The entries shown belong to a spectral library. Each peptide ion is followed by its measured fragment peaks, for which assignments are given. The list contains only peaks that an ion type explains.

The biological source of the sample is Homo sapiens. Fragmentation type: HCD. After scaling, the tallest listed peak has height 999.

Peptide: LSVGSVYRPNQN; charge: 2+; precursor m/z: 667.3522
133.062[50] = y1+
159.114[111] = int(SV-CO)
173.130[126] = a2+
183.115[69] = b2-H2O+
187.110[72] = int(SV)
201.126[247] = b2+
226.121[66] = int(SVG-H2O)
243.111[48] = y2-H2O+
244.132[110] = int(SVG)
261.122[52] = y2+
282.184[158] = b3-H2O+
426.240[48] = b5-H2O+
455.194[48] = y4-NH3+
472.219[197] = y4+
525.310[44] = b6-H2O+
628.324[245] = y5+
774.366[129] = y6-NH3+
791.388[709] = y6+
862.487[190] = b8+
890.460[268] = y7+
960.458[60] = y8-NH3+
977.490[320] = y8+
1016.509[61] = y9-H2O+
1017.487[220] = y9-NH3+
1034.513[999] = y9+
1116.557[56] = y10-NH3+
1133.581[220] = y10+
1220.613[110] = y11+
Estimated probability: 99%

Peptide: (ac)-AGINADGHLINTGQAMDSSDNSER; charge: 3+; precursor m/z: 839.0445
101.071[59] = Imm-Q
175.119[59] = y1+
216.098[59] = int(NT)
256.166[299] = a3+
284.161[198] = b3+
287.135[63] = y2-NH3+
398.202[61] = b4+
401.178[78] = int(NTGQ)
469.241[75] = b5+
505.236[232] = y4+
620.262[74] = y5+
707.295[262] = y6+
738.365[90] = b15++
794.327[550] = y7+
891.343[93] = y8-H2O+
891.431[86] = b9+
909.355[999] = y8+
1004.517[453] = b10+
1040.395[715] = y9+
1111.430[561] = y10+
1118.558[89] = b11+
1219.602[82] = b12+
1397.556[72] = y13+
Estimated probability: 99%